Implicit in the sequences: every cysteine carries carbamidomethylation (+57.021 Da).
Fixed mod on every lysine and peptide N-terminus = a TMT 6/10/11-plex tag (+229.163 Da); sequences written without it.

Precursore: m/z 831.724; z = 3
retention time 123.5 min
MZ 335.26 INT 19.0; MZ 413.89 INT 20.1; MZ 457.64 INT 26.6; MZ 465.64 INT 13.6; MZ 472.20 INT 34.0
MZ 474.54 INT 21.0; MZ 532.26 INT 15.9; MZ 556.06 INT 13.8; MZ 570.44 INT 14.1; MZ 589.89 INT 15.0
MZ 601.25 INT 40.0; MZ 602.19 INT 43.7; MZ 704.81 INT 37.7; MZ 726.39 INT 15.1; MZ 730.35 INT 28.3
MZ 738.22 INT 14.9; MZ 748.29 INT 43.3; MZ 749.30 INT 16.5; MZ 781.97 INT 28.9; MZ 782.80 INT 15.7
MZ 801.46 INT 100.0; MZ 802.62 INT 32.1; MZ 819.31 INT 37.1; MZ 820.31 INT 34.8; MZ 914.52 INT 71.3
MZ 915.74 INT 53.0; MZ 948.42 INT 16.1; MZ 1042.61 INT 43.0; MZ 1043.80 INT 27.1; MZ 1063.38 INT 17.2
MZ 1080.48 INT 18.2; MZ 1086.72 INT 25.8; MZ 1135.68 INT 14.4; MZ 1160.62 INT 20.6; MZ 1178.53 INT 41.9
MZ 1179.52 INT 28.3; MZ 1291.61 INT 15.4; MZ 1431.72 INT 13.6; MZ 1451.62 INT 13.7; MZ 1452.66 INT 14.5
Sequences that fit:
1) LNLCAIQCLDDEAFEHCR (near certain)
Modifications: only the fixed ones
Calculated mass: 2492.1449 Da
Share of listed intensity explained: 64%
Backbone bonds with an ion: 13 of 17
Organism: Paratrimastix pyriformis
Neutral mass: 2492.150 Da
Order not shown by the fragments: L1-L3, C4-A5, C17-R18
Peak identities:
- y2, 335.26
- y3, 472.20
- y8++, 532.26
- b3, 570.44
- y9++, 589.89
- y4, 601.25
- y11++, 726.39
- b4 or y5-H2O, 730.35
- y5, 748.29
- y5 13C, 749.30
- b5, 801.46
- b5 13C, 802.62
- y6, 819.31
- b6, 914.52
- y7, 948.42
- b7, 1042.61
- b7 13C, 1043.80
- y8, 1063.38
- b16++, 1080.48
- y9, 1178.53
- y9 13C, 1179.52
- y10, 1291.61
- y11, 1451.62
- y11 13C, 1452.66

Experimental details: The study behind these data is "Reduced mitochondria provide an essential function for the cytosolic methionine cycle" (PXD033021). The sample is from Paratrimastix pyriformis. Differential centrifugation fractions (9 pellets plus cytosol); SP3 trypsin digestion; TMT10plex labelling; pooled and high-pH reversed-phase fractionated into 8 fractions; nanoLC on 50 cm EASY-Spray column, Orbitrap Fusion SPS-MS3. Recorded for this sample: material: cells; tmt channels: differential centrifugation subcellular fractions (LOPIT). enzyme=trypsin. Which instrument and fragmentation? Orbitrap Fusion and CID. Expect fragment mass errors of up to 0.5 m/z.